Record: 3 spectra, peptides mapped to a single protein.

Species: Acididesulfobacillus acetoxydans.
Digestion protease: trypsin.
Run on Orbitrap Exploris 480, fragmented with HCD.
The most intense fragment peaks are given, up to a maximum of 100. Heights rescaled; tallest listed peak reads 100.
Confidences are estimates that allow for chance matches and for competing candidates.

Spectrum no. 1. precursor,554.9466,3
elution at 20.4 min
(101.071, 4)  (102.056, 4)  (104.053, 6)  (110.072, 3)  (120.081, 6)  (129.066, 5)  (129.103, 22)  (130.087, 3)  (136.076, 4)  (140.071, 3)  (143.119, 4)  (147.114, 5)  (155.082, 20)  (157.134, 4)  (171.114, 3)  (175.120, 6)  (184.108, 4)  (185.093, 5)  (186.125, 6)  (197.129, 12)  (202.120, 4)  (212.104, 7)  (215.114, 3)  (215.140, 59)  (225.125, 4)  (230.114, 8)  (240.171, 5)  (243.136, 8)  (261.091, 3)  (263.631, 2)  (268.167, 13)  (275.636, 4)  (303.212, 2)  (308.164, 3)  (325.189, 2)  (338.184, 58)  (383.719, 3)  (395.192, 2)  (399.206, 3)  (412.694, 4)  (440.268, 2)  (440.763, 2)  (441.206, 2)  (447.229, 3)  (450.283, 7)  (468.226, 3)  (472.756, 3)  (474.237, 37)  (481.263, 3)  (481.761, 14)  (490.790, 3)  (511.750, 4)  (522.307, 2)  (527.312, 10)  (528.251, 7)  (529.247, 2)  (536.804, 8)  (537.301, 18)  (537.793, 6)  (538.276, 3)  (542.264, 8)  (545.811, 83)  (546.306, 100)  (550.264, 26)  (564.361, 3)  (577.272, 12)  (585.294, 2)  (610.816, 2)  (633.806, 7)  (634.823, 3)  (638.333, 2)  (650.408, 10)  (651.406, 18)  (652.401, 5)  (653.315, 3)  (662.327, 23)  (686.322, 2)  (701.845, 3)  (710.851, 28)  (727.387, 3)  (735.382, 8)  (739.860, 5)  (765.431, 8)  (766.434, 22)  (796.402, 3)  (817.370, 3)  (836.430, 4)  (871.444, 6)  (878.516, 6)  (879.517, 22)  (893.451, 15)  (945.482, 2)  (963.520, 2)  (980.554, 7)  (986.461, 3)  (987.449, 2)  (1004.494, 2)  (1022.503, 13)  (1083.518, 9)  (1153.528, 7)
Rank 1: EIPGIMEGTGKPDYR, very strong
Fragment annotation: 102.06 -> a1, 104.05 -> Imm-M, 136.08 -> Imm-Y, 175.12 -> y1, 215.14 -> a2, 225.13 -> b2-H2O, 243.14 -> b2, 268.17 -> int. IPG, 275.64 -> y4^2+, 338.18 -> y2, 399.21 -> int. PGIM, 447.23 -> y8^2+, 474.24 -> y13^3+, 511.75 -> y9^2+, 528.25 -> int. PGIME, 550.26 -> y4, 577.27 -> y10^2+, 653.32 -> y12-H2O^2+, 662.33 -> y12^2+, 701.85 -> y13-H2O^2+, 710.85 -> y13^2+, 735.38 -> y6, 836.43 -> y7, 893.45 -> y8, 1022.50 -> y9, 1153.53 -> y10

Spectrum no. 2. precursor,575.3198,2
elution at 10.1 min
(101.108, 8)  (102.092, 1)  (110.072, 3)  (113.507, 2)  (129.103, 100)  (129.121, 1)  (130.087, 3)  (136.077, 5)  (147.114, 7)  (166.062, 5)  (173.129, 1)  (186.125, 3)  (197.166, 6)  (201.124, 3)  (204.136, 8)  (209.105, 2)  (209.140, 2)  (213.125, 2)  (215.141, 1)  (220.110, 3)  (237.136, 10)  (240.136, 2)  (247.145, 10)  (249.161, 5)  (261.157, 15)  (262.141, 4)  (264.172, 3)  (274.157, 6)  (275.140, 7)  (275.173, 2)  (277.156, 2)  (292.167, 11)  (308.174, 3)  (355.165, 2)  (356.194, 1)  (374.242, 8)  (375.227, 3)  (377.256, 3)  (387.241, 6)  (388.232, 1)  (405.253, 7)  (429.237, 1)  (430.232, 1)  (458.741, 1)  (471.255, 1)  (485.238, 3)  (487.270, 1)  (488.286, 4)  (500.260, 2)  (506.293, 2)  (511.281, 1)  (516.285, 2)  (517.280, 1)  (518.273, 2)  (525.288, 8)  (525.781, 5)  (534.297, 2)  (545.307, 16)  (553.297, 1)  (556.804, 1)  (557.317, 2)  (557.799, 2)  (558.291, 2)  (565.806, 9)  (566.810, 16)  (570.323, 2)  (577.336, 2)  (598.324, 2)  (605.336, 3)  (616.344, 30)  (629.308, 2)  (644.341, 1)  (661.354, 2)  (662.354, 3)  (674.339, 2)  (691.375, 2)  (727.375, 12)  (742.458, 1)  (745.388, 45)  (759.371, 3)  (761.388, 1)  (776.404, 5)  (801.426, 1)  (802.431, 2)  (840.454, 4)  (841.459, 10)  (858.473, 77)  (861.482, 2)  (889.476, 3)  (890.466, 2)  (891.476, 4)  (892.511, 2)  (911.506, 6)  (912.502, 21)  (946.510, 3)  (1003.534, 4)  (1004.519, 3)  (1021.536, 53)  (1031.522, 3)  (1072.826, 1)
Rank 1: KYIEAGNLGGK, very strong
Fragment annotation: 101.11 -> a1, 129.10 -> y1-H2O, 130.09 -> y1-NH3, 136.08 -> Imm-Y, 147.11 -> y1, 186.13 -> y2-H2O, 204.14 -> y2, 249.16 -> int. YI-CO, 261.16 -> y3, 264.17 -> a2, 274.16 -> b2-H2O, 275.14 -> b2-NH3, 277.16 -> int. YI, 292.17 -> b2, 356.19 -> int. AGNL, 374.24 -> y4, 377.26 -> a3, 387.24 -> b3-H2O, 405.25 -> b3, 471.26 -> y5-NH3, 488.29 -> y5, 516.29 -> b4-H2O, 534.30 -> b4, 545.31 -> y6, 566.81 -> parent-NH3^2+, 577.34 -> a5, 605.34 -> b5, 616.34 -> y7, 644.34 -> b6-H2O, 662.35 -> b6, 727.38 -> y8-H2O, 745.39 -> y8, 759.37 -> b7-NH3, 776.40 -> b7, 840.45 -> y9-H2O, 858.47 -> y9, 861.48 -> a8, 889.48 -> b8, 946.51 -> b9, 1003.53 -> b10, 1004.52 -> y10-NH3, 1021.54 -> y10

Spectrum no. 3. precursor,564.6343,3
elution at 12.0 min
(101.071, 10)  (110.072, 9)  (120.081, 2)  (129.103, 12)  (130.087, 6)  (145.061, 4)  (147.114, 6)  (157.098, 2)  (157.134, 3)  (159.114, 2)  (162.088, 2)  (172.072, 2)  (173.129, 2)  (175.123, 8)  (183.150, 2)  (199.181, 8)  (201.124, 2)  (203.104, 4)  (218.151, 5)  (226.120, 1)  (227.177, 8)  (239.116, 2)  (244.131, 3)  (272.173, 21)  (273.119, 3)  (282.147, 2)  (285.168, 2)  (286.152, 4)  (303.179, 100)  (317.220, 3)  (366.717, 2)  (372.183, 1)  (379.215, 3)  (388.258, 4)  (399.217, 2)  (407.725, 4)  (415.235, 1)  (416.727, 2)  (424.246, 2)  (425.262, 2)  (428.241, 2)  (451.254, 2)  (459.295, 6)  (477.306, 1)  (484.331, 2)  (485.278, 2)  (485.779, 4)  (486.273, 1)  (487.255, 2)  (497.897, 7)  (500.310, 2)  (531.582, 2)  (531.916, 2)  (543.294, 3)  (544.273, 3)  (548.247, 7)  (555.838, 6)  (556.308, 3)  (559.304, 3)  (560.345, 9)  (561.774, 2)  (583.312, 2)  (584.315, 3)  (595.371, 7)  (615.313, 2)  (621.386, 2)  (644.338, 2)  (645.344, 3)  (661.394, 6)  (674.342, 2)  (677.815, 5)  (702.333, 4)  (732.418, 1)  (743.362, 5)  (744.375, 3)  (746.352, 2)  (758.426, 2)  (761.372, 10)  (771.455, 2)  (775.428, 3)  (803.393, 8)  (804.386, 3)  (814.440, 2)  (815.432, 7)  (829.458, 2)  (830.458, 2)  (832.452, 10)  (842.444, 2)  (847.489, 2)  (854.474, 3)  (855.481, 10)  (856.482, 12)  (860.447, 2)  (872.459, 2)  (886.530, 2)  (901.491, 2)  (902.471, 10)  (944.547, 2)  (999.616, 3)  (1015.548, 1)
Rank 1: TTDKLDSVGNTTAAVAK, very strong
Fragment annotation: 129.10 -> y1-H2O, 130.09 -> y1-NH3, 147.11 -> y1, 159.11 -> y3^2+, 201.12 -> y2-NH3, 203.10 -> b2, 218.15 -> y2, 226.12 -> int. SVG-H2O, 244.13 -> int. SVG, 273.12 -> int. GNT, 317.22 -> y3, 372.18 -> b7-H2O^2+, 379.22 -> y8-H2O^2+, 388.26 -> y4, 407.73 -> y9-H2O^2+, 416.73 -> y9^2+, 459.30 -> y5, 559.30 -> b5, 560.35 -> y6, 661.39 -> y7, 674.34 -> b6, 743.36 -> b7-H2O, 761.37 -> b7, 775.43 -> y8, 814.44 -> y9-H2O, 815.43 -> y9-NH3, 832.45 -> y9, 860.45 -> b8
Looks chimeric with: ILVTSAGPGEGK, 2+, precursor 564.82. Ions: 227.18 -> b2, 487.26 -> y5, 544.27 -> y6, 615.31 -> y7, 803.39 -> y9, 1015.55 -> y11

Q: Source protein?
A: Putative K(+)-stimulated pyrophosphate-energized sodium pump (hppA, A0A8S0VVN1).

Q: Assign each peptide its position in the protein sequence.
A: TTDKLDSVGNTTAAVAK (445-461), EIPGIMEGTGKPDYR (534-548), KYIEAGNLGGK (615-625).

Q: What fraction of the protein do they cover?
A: 43 of 670 residues, which is 6%.